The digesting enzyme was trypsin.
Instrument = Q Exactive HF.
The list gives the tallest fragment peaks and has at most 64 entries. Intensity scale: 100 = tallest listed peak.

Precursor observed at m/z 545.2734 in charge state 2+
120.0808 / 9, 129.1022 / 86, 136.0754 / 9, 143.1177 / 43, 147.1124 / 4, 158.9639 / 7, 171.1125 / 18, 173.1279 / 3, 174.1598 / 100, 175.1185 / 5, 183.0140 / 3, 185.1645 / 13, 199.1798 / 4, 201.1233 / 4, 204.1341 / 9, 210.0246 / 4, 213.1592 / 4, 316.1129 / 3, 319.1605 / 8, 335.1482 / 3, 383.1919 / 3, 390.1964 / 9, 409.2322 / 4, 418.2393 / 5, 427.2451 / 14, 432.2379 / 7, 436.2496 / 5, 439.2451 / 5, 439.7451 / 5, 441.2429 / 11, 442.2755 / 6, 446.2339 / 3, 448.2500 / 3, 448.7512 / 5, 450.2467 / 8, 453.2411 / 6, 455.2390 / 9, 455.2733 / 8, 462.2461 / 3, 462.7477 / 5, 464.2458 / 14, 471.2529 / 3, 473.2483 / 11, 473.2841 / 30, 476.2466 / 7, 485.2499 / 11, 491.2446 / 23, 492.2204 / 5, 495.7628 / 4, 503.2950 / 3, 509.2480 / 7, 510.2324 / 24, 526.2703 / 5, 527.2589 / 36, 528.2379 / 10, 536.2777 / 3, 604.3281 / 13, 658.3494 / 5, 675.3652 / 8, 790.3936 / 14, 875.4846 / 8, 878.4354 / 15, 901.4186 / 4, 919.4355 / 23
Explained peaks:
* 147.1124 = y1
* 204.1341 = y2
* 319.1605 = y3
* 390.1964 = y4
* 491.2446 = y5
* 604.3281 = y6
* 675.3652 = y7
* 790.3936 = y8
* 919.4355 = y9
* 171.1125 = b2
* 129.1022 = y1-H2O
* 901.4186 = y9-H2O
* 143.1177 = a2
* 316.1129 = internal-EDA
Proposed peptide: GIEDALTADGK (confidence 0.99)
Calculated monoisotopic mass: 1088.5350 Da
Matched intensity: 35%
Precursor neutral mass: 1088.532 Da
Residues the ladder does not order: G1-I2